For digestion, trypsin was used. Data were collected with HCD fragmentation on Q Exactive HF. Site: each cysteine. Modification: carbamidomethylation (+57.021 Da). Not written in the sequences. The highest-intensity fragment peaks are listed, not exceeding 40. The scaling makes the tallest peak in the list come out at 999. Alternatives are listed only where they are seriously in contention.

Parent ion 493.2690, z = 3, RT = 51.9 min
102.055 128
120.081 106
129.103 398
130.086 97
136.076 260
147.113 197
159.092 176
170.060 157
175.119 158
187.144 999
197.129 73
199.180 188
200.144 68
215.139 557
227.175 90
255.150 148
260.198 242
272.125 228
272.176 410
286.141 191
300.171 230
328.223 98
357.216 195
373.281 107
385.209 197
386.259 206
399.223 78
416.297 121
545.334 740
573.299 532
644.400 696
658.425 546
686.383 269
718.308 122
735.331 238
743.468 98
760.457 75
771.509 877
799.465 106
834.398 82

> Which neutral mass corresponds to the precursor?
1476.785 Da, the result of (m/z minus 1.00728) times 3.

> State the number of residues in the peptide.
It contains 13 residues.

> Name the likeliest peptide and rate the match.
YKEANEVVGDIIK
Probability correct: 99%

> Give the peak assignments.
102.055	imm E
129.103	y1-H2O+
130.086	y1-NH3+
136.076	imm Y
147.113	y1+
187.144	y3++
260.198	y2+
272.125	VGD internal
286.141	GDI internal
373.281	y3+
385.209	EVVG internal
399.223	GDII internal
545.334	y5+
644.400	y6+
718.308	b6-NH3+
735.331	b6+
743.468	y7+
834.398	b7+

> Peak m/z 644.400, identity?
The peak at m/z 644.400 is the ion y6+, which here means the last 6 residues (VGDIIK), charge 1+.

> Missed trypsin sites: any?
Cleavage did not occur after K2; the total is 1.

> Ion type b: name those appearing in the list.
b6 and b7.